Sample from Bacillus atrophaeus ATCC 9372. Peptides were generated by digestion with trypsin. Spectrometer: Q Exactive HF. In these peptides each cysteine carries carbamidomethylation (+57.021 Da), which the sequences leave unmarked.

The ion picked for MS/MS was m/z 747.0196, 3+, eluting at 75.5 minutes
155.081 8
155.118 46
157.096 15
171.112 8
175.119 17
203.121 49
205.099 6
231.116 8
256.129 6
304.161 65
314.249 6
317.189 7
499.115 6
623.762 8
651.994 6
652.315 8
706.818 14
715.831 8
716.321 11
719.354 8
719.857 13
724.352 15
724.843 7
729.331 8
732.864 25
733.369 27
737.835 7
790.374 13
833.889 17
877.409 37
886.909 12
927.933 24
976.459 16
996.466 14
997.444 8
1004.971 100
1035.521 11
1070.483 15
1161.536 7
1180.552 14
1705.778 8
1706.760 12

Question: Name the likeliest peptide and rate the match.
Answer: VMGPTSSDQRPGMISIYDER
Estimated confidence: 99%

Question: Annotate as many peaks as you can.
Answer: 155.081 = internal-GP | 175.119 = y1 | 203.121 = a2 | 231.116 = b2 | 256.129 = internal-GPT | 304.161 = y2 | 724.352 = y12-NH3++ | 732.864 = y12++ | 733.369 = y12++ isotope | 790.374 = y13++ | 833.889 = y14++ | 877.409 = y15++ | 927.933 = y16++ | 976.459 = y17++ | 996.466 = y18-NH3++ | 1004.971 = y18++ | 1070.483 = y19++ | 1180.552 = y10

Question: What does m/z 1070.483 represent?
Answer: The signal at m/z 1070.483 corresponds to y19++, namely the last 19 residues (MGPTSSDQRPGMISIYDER), charge 2+.

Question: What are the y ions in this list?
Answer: y1, y2, y10, y12, y13, y14, y15, y16, y17, y18 and y19.

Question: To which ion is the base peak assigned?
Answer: mz=1004.971; ion=y18++; description=the last 18 residues (GPTSSDQRPGMISIYDER), charge 2+